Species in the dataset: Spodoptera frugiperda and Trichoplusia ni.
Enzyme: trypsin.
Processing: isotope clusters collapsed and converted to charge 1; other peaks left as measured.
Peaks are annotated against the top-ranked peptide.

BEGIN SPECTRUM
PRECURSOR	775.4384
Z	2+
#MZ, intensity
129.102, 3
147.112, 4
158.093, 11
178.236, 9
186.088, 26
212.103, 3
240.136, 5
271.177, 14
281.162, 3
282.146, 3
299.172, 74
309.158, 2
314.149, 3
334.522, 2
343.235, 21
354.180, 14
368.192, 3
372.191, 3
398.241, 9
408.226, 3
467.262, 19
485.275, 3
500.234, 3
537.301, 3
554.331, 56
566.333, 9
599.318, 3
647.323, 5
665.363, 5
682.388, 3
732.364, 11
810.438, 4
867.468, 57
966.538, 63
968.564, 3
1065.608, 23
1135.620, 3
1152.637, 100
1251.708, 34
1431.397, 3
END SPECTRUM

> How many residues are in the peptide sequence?
15 residues in total.

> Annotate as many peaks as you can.
129.102 y1-H2O; 147.112 y1; 158.093 a2; 186.088 b2; 212.103 int. PN; 271.177 a3; 281.162 b3-H2O; 282.146 b3-NH3; 299.172 b3; 309.158 int. PNP; 314.149 int. GQQ; 343.235 y3; 354.180 int. QQP; 398.241 b4; 408.226 int. PNPV; 467.262 b5-H2O; 485.275 b5; 537.301 y5-NH3; 554.331 y5; 566.333 b6-H2O; 665.363 y6-NH3; 682.388 y6; 867.468 y8; 966.538 y9; 1065.608 y10; 1135.620 y11-NH3; 1152.637 y11; 1251.708 y12

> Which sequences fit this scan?
NALVSVVGQQPNPVK (99%)